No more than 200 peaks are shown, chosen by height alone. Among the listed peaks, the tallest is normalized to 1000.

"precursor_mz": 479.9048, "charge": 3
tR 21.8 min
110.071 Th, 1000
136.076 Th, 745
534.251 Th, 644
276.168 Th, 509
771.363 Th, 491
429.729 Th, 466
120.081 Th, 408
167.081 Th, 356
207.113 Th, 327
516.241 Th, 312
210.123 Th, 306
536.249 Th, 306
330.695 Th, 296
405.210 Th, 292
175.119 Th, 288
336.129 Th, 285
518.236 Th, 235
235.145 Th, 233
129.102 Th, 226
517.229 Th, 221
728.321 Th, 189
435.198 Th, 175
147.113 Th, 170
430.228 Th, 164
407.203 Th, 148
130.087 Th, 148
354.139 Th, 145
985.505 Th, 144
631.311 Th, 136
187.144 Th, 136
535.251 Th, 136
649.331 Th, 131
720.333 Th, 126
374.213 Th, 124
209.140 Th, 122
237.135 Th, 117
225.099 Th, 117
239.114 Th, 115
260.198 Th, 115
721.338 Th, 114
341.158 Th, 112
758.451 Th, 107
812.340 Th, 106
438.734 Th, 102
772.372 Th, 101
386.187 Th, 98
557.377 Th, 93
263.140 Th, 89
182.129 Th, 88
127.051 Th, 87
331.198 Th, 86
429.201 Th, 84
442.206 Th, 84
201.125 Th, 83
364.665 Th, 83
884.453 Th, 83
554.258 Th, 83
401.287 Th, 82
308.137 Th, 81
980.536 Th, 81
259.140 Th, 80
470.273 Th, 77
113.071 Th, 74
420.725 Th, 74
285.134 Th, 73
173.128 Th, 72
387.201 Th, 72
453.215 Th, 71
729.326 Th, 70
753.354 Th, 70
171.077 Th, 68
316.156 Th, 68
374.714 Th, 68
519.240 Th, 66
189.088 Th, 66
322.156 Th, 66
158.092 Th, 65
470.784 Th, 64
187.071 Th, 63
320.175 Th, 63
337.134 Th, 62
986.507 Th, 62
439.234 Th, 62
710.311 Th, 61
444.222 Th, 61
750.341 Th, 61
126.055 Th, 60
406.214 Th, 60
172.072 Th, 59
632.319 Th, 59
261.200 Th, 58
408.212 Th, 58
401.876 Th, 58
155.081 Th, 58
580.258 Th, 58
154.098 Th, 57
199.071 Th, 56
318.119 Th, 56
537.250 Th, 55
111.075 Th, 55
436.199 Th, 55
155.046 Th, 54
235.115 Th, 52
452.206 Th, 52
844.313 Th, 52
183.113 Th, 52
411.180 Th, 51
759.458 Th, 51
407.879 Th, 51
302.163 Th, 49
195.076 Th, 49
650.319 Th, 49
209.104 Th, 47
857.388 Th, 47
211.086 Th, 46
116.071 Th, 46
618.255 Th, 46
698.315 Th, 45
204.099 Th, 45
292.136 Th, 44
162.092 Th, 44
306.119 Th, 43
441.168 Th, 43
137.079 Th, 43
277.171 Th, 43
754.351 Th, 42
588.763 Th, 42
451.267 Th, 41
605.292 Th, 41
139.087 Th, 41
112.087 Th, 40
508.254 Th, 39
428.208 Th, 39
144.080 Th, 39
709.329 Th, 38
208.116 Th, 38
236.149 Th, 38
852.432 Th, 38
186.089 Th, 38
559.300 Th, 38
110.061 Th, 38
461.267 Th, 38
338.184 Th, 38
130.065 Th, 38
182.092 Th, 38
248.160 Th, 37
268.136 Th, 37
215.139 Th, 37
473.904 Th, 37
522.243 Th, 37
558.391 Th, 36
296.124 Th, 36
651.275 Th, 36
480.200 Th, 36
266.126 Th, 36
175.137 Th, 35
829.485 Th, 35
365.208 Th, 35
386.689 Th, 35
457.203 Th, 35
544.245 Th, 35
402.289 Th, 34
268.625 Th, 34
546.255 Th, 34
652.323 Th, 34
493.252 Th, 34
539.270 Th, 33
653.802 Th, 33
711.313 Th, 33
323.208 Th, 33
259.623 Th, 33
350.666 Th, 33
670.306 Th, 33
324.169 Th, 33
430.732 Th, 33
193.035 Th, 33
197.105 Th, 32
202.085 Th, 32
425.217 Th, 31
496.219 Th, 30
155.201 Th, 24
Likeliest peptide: ESHVTLAS[Dehydrated]PEETR
Est. probability: 85%
PTMs: dehydration on S8; Chemical formula: C60H96N18O23; Theoretical neutral mass: 1436.6896 Da; Precursor error: +2.1 ppm; Explained intensity: 46%; Cleavages seen: 11 of 12; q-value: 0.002; Source protein: Vasorin (VASN, Q6EMK4); Order not fixed by the main ion series: E1-S2
Ion assignments: 110.071 = imm(H), 111.075 = imm(H) isotope, 112.087 = imm(R-NH3), 139.087 = int. S[Dehydrated]P-CO, 158.092 = y1-NH3, 167.081 = int. S[Dehydrated]P, 173.128 = int. VT-CO, 175.119 = y1, 183.113 = int. VT-H2O, 187.144 = int. TL-CO, 189.088 = a2, 197.105 = int. SH-CO, 199.071 = b2-H2O, 201.125 = int. VT, 209.140 = int. HV-CO, 215.139 = int. TL, 225.099 = int. SH, 237.135 = int. HV, 259.140 = y2-NH3, 268.625 = b5-H2O 2+, 276.168 = y2, 277.171 = y2 isotope, 296.124 = int. S[Dehydrated]PE, 316.156 = y5 2+, 320.175 = int. HVT-H2O, 324.169 = int. SHV, 336.129 = b3-H2O, 337.134 = b3-H2O isotope, 338.184 = int. HVT, 350.666 = y6 2+, 354.139 = b3, 386.187 = y7 2+, 386.689 = y7 2+ isotope, 387.201 = y3-H2O, 405.210 = y3, 406.214 = y3 isotope, 407.879 = y11 3+, 408.212 = y11 3+ isotope, 425.217 = a4, 435.198 = b4-H2O, 436.199 = b4-H2O isotope, 451.267 = int. HVTL, 453.215 = b4, 473.904 = parent-H2O 3+, 493.252 = y9 2+, 508.254 = b10-H2O 2+, 516.241 = y4-H2O, 517.229 = y4-NH3, 534.251 = y4, 535.251 = y4 isotope, 536.249 = b5-H2O, 537.250 = b5-H2O isotope, 554.258 = b5, 631.311 = y5, 632.319 = y5 isotope, 649.331 = b6-H2O, 753.354 = y7-H2O, 754.351 = y7-H2O isotope, 771.363 = y7, 772.372 = y7 isotope, 884.453 = y8, 985.505 = y9, 986.507 = y9 isotope

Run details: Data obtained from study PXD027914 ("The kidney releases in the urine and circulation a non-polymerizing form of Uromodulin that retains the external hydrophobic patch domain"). The sample derives from Homo sapiens. Recorded for this sample: material: urine; method: Orbitrap Exploris 480, FAIMS 3 compensation voltages, 180 min gradient. Digested with trypsin. Fragmentation was done with HCD.